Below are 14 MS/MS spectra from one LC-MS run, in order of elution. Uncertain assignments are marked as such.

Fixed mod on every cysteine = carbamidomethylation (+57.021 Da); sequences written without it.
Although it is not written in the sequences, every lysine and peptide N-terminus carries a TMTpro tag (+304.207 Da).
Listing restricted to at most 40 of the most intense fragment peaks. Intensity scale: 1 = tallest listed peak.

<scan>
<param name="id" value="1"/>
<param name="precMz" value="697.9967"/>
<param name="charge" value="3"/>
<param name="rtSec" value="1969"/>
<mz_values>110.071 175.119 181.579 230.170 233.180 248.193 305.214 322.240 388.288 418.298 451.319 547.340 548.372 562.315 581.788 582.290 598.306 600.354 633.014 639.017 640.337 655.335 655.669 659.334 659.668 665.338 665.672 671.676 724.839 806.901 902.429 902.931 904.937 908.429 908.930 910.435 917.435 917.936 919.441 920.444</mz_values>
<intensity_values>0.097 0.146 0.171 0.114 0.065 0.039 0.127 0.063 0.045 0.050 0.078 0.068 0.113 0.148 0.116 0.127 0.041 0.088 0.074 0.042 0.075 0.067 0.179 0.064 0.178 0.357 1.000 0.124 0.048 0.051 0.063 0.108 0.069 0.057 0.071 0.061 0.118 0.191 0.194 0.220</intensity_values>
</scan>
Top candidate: LES(ph)SESRSSFSQHAR
Conf.: 0.50
Not ruled out: LESS(ph)ESRSSFSQHAR - 0.35
Marked peaks (top candidate):
precursor-H3PO4(3+)	665.338
y8+i	920.444
y8	919.441
y1	175.119
tag ion	305.214
y10(2+)+i	582.290
y10(2+)	581.788
immonium H	110.071
b2	547.340
b1	418.298
y5	598.306

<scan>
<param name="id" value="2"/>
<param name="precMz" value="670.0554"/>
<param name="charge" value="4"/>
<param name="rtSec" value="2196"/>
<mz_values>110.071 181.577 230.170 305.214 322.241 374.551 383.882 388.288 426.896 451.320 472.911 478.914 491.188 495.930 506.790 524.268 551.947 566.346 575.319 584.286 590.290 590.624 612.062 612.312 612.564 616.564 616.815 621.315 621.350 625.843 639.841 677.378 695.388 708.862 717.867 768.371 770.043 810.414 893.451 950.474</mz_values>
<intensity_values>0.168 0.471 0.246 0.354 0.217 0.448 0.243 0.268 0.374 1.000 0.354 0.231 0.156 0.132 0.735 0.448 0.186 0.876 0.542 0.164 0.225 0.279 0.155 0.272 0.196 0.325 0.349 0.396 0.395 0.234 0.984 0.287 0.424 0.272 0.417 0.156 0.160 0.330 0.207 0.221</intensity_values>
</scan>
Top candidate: KCDHESS(ph)PGT(ph)DEDK
Conf.: 0.85
Not ruled out: KCDHES(ph)SPGT(ph)DEDK - 0.10
PTMs: phosphorylation on S7 and phosphorylation on T10; Chemical formula: C86[13C]21H174N22[15N]6O44P2S
Marked peaks (top candidate):
y1	451.320
b5(2+)	639.841
y2	566.346
b3(2+)	506.790
b4(2+)	575.319
y7-H3PO4(2+)	524.268
y3	695.388
b7-H3PO4(2+)	717.867
b5(3+)	426.896
tag ion	305.214
y4	810.414
y3-H2O	677.378
b4(3+)	383.882
y6-H3PO4	950.474
y5-H3PO4	893.451
immonium H	110.071

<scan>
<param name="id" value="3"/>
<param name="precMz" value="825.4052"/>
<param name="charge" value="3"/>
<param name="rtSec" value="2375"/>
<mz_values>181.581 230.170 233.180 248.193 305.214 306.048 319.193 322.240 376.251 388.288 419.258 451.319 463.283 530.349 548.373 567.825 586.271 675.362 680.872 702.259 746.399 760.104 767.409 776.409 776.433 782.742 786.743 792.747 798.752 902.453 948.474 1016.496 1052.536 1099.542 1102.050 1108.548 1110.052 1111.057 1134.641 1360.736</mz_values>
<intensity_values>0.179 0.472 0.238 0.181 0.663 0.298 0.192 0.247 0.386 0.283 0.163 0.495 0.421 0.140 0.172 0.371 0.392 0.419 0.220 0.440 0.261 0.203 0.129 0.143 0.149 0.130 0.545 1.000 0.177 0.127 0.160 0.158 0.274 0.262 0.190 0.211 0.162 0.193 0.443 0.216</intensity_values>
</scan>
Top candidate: ASPDAS(ph)SNPEPAETREK
Conf.: 0.55
Not ruled out: ASPDASS(ph)NPEPAETREK - 0.45
Marked peaks (top candidate):
precursor-H3PO4(3+)	792.747
tag ion	305.214
y1	451.319
y7	1134.641
b2	463.283
b4	675.362
b1	376.251
y7(2+)	567.825
b5	746.399
y9(2+)	680.872
y9	1360.736
y4(2+)	419.258
b8-H3PO4	1016.496
b7-H3PO4	902.453

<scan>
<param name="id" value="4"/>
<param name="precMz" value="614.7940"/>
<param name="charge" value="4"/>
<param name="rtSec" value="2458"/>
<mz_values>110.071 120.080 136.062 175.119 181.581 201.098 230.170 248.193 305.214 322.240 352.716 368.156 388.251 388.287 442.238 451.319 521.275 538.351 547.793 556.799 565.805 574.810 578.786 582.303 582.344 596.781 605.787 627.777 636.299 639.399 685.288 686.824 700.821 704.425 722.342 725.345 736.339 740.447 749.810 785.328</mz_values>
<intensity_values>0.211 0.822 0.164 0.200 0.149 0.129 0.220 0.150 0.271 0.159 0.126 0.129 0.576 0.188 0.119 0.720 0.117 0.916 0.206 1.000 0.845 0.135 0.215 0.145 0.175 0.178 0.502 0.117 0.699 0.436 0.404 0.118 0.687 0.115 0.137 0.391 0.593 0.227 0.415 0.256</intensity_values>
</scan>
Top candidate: RTHS(ph)DASDDEAFTTSK
Conf.: 0.80
Not ruled out: RT(ph)HSDASDDEAFTTSK - 0.15
Marked peaks (top candidate):
y2	538.351
immonium F	120.080
y1	451.319
b9-H3PO4(2+)	636.299
b10-H3PO4(2+)	700.821
b11-H3PO4(2+)	736.339
y3	639.399
b10(2+)	749.810
b9(2+)	685.288
tag ion	305.214
b11(2+)	785.328
y4	740.447
b8-H3PO4(2+)	578.786
immonium H	110.071
b5-H3PO4(2+)	442.238
b8(2+)	627.777
b7-H3PO4(2+)	521.275

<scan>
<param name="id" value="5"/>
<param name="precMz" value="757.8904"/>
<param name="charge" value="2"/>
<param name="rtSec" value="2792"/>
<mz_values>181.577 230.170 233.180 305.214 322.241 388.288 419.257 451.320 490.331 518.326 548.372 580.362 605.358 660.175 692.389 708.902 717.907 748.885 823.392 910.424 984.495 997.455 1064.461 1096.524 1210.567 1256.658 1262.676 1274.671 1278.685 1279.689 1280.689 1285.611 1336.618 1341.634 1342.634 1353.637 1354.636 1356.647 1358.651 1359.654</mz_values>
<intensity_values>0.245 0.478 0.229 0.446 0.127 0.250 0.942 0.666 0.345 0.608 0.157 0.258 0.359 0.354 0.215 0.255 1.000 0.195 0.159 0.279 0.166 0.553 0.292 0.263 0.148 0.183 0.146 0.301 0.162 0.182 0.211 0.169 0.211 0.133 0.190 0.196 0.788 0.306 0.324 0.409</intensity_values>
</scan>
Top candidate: NVSSY(ph)EK
Conf.: 0.99
Not ruled out: n/a
PTMs: phosphorylation on Y5; Chemical formula: C51[13C]14H106N11[15N]4O23P
Marked peaks:
b1	419.257
y1	451.320
b2	518.326
y5	997.455
tag ion	305.214
b3	605.358
a2	490.331
b6	1064.461
y4	910.424
y6	1096.524
y2	580.362
precursor-H3PO4(2+)	708.902
b4	692.389
precursor-H2O(2+)	748.885
y3	823.392

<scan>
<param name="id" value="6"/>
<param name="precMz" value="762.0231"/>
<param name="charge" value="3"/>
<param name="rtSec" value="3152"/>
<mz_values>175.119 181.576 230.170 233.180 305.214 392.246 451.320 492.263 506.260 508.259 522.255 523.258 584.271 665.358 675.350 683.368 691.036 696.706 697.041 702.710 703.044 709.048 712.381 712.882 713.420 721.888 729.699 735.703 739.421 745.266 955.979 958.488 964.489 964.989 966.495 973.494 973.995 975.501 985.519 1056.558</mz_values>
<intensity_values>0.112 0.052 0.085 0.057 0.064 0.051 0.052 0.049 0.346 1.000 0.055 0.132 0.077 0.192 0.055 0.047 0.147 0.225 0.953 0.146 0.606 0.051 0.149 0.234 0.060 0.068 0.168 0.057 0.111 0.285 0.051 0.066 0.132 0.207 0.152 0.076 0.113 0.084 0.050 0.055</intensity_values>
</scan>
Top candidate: SFGS(ph)PNRAYT(ph)HQVVTR
Conf.: 0.85
Not ruled out: n/a
PTMs: phosphorylation on S4 and phosphorylation on T10; Chemical formula: C87[13C]7H149N27[15N]2O33P2
Marked peaks:
y12-H3PO4(2+)+i	712.882
b4-H3PO4	665.358
y12-H3PO4(2+)	712.381
y1	175.119
y6	739.421
tag ion	305.214
y9-H3PO4	1056.558
b1	392.246
b14-H3PO4(2+)	955.979
y8-H3PO4	985.519

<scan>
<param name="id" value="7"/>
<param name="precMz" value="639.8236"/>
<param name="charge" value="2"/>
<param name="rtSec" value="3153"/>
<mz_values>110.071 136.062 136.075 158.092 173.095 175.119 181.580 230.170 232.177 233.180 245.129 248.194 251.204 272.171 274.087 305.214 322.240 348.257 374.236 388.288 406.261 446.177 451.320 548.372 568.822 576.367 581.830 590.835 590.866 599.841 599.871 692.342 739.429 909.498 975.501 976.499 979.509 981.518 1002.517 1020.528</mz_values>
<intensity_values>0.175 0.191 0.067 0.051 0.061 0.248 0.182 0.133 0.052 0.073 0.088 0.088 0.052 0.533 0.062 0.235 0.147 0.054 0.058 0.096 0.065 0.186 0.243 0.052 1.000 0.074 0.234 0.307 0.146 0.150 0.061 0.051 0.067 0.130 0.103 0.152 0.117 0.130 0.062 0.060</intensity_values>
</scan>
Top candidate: TIGYTS(ph)PR
Conf.: 0.98
Not ruled out: n/a
PTMs: phosphorylation on S6; Chemical formula: C47[13C]7H89N12[15N]2O19P
Marked peaks:
y2	272.171
precursor-H3PO4(2+)	590.835
y1	175.119
tag ion	305.214
b6-H3PO4	909.498
b3	576.367
b4	739.429
immonium Y	136.075
b1	406.261
a3	548.372
y1-NH3	158.092

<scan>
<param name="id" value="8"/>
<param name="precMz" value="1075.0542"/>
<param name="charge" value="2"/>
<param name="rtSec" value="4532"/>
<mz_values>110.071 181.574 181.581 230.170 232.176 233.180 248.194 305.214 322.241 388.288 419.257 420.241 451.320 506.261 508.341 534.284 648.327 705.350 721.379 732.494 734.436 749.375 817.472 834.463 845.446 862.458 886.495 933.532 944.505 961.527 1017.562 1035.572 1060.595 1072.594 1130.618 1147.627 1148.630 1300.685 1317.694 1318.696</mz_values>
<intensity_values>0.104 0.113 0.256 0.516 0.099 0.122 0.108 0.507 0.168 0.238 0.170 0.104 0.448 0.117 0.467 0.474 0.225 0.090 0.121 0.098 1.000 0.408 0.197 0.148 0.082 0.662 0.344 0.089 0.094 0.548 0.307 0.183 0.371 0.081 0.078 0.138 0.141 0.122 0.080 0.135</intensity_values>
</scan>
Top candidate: NDNTLVVSST(ph)PEGK
Conf.: 0.90
Not ruled out: NDNTLVVSS(ph)TPEGK - 0.05
PTMs: phosphorylation on T10; Chemical formula: C76[13C]14H152N19[15N]4O34P
Marked peaks (top candidate):
y4	734.436
b5	862.458
b6	961.527
tag ion	305.214
b2	534.284
y2	508.341
y1	451.320
b4	749.375
b7	1060.595
b3	648.327
y5-H3PO4	817.472
b1	419.257
a5	834.463
b8+i	1148.630
b8	1147.627
a4	721.379
b6-NH3	944.505
a6	933.532
b10-H3PO4	1317.694

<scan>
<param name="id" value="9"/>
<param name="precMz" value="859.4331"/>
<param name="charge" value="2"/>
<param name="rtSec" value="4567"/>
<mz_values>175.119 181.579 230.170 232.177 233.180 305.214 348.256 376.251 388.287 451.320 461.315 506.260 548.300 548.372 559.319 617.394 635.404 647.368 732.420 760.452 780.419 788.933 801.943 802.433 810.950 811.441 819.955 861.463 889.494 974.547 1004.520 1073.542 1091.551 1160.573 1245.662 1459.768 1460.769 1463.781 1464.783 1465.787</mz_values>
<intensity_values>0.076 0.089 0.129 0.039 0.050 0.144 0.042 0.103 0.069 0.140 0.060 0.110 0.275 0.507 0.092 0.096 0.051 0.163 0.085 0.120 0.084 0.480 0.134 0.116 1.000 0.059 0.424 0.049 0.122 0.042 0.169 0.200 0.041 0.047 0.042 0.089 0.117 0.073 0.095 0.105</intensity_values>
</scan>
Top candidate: RPT(ph)SFADELAAR
Conf.: 0.45
Not ruled out: RPTS(ph)FADELAAR - 0.45
Marked peaks (top candidate):
tag ion	305.214
y5	559.319
y1	175.119
b1	461.315

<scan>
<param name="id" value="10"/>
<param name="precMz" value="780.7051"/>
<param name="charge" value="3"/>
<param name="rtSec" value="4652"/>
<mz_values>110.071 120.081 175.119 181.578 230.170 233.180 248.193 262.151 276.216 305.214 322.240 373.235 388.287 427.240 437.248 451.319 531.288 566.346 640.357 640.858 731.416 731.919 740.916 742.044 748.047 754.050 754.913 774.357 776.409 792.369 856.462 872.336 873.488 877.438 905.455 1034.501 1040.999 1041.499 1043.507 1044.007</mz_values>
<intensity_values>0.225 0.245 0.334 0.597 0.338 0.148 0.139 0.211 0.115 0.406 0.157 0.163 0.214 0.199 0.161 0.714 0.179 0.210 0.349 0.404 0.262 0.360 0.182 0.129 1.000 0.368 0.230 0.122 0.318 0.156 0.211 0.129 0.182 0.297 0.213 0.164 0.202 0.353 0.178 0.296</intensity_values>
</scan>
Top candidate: S(ph)DSDTLFETSPSSVATRR
Conf.: 0.85
Not ruled out: SDS(ph)DTLFETSPSSVATRR - 0.05
PTMs: phosphorylation on S1; Chemical formula: C88[13C]7H156N25[15N]2O39P
Marked peaks (top candidate):
precursor-H3PO4(3+)	748.047
tag ion	305.214
y1	175.119
y14(2+)	776.409
y16(2+)	877.438
immonium F	120.081
b6-H3PO4	905.455
y8-NH3	856.462
y8	873.488
y10(2+)	531.288
b17-H3PO4(2+)	1034.501
y8(2+)	437.248
b5-H3PO4	792.369
b5-H2O	872.336

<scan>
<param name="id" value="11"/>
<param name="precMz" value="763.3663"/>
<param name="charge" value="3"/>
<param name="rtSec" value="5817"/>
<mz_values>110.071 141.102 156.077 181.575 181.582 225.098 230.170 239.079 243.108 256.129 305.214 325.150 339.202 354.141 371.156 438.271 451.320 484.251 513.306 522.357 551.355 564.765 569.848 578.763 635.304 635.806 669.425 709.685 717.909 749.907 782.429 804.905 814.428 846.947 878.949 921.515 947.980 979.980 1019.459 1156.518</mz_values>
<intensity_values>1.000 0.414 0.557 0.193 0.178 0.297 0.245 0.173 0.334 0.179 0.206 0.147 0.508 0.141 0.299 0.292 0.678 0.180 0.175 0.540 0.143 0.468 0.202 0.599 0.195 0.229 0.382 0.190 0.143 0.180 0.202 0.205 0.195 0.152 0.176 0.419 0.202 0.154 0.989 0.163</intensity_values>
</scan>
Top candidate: NS(ph)ASEEDHLPLQVLQSH
Conf.: 0.60
Not ruled out: NSAS(ph)EEDHLPLQVLQSH - 0.25
Marked peaks (top candidate):
immonium H	110.071
b7-H3PO4	1019.459
b8-H3PO4(2+)	578.763
y1	156.077
int PLQ	339.202
y8	921.515
y2	243.108
y2-H2O	225.098
int PLQV	438.271
b9-H3PO4(2+)+i	635.806
tag ion	305.214
b9-H3PO4(2+)	635.304
y4	484.251
b8-H3PO4	1156.518
int PLQVL	551.355
y3-NH3	354.141

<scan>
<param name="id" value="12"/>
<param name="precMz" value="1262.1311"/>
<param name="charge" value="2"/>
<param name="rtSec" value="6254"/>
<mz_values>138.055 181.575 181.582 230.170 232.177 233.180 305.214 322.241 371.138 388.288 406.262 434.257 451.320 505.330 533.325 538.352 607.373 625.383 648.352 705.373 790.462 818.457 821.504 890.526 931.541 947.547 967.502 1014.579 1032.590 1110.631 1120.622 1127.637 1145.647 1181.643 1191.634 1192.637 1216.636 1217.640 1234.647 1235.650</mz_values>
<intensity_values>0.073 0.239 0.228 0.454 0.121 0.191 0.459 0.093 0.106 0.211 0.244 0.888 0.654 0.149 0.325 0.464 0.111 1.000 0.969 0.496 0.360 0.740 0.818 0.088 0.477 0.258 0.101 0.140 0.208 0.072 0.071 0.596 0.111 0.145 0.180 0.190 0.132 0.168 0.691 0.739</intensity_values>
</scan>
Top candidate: EVDGLLTSDPM(ox)GS(ph)PVSSK
Conf.: 0.99
Not ruled out: n/a
PTMs: oxidation on M11 and phosphorylation on S13; Chemical formula: C92[13C]14H178N21[15N]4O40PS
Marked peaks:
y3	625.383
b3	648.352
b1	434.257
y5	821.504
b5	818.457
b9+i	1235.650
b9	1234.647
y1	451.320
b4	705.373
b6	931.541
y2	538.352
tag ion	305.214
a5	790.462
b2	533.325
y7-H3PO4	947.547
a1	406.262
b7	1032.590
y9-H3PO4+i	1192.637
y9-H3PO4	1191.634
b9-H2O+i	1217.640
a2	505.330
b7-H2O	1014.579
b9-H2O	1216.636
y3-H2O	607.373
y6-H3PO4	890.526

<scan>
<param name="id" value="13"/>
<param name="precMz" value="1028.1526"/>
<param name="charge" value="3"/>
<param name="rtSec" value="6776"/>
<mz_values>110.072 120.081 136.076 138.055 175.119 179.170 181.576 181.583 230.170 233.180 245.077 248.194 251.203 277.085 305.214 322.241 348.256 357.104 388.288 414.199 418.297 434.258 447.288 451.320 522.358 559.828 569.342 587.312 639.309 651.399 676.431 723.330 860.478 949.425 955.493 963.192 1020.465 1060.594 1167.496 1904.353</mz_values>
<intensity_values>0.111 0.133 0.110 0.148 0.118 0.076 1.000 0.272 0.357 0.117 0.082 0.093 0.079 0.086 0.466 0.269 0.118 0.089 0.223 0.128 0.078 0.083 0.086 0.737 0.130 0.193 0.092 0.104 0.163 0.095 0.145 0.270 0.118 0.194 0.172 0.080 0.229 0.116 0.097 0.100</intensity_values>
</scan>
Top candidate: EECPEAM(ox)EVETSVISIDS(ph)PQK
Conf.: 0.85
Not ruled out: n/a
PTMs: oxidation on M7 and phosphorylation on S18; Chemical formula: C114[13C]14H211N26[15N]4O50PS2
Marked peaks:
y1	451.320
tag ion	305.214
b3	723.330
b6	1020.465
b5	949.425
y3	676.431
y5-H3PO4	860.478
y7-H3PO4	1060.594
b7	1167.496
b1	434.258

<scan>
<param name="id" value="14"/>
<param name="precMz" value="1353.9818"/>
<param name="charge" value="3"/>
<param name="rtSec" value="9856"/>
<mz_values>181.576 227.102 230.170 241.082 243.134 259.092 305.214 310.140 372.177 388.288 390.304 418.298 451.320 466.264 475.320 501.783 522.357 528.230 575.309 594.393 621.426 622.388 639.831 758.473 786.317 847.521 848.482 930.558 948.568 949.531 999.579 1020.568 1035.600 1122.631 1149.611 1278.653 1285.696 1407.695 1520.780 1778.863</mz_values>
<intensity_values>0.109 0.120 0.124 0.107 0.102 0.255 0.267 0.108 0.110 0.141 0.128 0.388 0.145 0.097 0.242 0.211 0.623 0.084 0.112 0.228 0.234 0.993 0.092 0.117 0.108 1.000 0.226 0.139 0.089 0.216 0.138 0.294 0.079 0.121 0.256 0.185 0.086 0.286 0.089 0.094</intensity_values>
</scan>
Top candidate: IGFPETAEEELEEIASENS(ph)DSIYSSTPEVKA
Conf.: 0.35
Not ruled out: IGFPETAEEELEEIASENSDS(ph)IYSSTPEVKA - 0.35; IGFPETAEEELEEIAS(ph)ENSDSIYSSTPEVKA - 0.30
Marked peaks (top candidate):
y5	847.521
b3	622.388
y2	522.357
b1	418.298
b7	1020.568
b10	1407.695
tag ion	305.214
b8	1149.611
int EE	259.092
b2	475.320
y3	621.426
a3	594.393
b5	848.482
b6	949.531
b9	1278.653
y6-H2O	930.558
a1	390.304
y8	1122.631
int PE	227.102
int PEVK	758.473
int EEL	372.177
int EE-H2O	241.082
int EL	243.134
b13	1778.863
y6	948.568
b11	1520.780
y9	1285.696
int PETAE	528.230
y7	1035.600

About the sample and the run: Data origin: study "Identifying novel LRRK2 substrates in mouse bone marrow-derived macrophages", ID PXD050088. Sample organism: Mus musculus. The study asks how the Parkinson's disease-linked LRRK2 G2019S variant, and a kinase-dead D1994A mutant, change LRRK2 substrate phosphorylation in mouse bone marrow-derived macrophages after lysosomal damage. Wild-type and mutant macrophages, untreated or treated with LLOMe, were compared by TMTpro 16-plex proteomics and phosphoproteomics with four replicates per condition. Cells lysed in urea buffer, reduced, alkylated, digested with LysC and trypsin, TMTpro 16-plex labelled and pooled. Phosphopeptides enriched by sequential metal oxide affinity chromatography (SMOAC), basic reversed-phase fractionated, analysed on an Orbitrap Eclipse with HCD MS2 or SPS MS3. Recorded for this sample: material: bone marrow-derived macrophages. Digestion was done with trypsin. The spectra come from Orbitrap Eclipse, and fragmentation was by HCD.